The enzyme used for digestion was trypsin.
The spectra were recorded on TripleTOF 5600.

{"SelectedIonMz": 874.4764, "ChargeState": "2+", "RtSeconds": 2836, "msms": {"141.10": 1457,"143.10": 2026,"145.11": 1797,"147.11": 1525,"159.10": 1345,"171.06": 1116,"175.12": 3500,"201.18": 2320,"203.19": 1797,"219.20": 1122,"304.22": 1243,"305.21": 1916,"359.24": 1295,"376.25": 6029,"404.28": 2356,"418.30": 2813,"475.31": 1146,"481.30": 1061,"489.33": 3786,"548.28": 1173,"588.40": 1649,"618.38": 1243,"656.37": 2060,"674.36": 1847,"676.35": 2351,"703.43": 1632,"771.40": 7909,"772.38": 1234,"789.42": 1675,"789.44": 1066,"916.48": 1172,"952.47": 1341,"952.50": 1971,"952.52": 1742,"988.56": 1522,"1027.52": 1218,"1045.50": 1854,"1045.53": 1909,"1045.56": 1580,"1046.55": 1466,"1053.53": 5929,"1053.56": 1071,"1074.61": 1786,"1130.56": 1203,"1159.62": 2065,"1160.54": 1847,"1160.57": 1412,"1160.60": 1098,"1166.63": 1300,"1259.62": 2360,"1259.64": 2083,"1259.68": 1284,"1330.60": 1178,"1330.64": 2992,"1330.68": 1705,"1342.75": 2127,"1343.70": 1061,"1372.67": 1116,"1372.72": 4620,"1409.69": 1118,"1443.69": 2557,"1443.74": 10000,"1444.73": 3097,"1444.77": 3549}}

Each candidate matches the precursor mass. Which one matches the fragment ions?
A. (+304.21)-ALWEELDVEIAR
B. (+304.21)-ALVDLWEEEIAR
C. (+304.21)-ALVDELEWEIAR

C - (+304.21)-ALVDELEWEIAR.

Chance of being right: 99%
What each peak is: 175.12 (y1), 359.24 (y3), 376.25 (b1), 489.33 (b2), 588.40 (b3), 674.36 (y5), 703.43 (b4), 916.48 (y7), 1027.52 (y8-H2O), 1045.53 (y8), 1074.61 (b7), 1160.57 (y9), 1259.62 (y10), 1372.72 (y11)